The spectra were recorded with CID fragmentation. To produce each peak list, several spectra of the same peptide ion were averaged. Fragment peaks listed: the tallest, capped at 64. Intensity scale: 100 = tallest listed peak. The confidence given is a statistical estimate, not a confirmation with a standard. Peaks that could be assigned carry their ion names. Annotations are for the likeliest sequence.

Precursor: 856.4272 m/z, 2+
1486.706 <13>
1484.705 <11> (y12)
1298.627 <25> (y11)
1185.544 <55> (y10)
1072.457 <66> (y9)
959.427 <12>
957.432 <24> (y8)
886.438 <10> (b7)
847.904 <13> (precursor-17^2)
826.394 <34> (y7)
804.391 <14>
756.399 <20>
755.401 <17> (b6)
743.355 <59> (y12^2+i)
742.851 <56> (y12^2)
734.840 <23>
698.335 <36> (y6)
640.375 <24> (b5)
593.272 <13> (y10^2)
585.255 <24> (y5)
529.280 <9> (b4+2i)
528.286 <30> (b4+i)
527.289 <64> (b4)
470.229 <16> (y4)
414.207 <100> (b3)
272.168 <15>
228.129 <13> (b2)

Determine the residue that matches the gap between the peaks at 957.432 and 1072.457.
The interval measures 115.025 and matches aspartate (D), residue mass 115.027.

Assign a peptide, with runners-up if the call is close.
NIWLLDMQIDEHGK (99%)

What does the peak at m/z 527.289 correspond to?
The ion observed at m/z 527.289 is b4. It represents the first 4 residues (NIWL), charge 1+.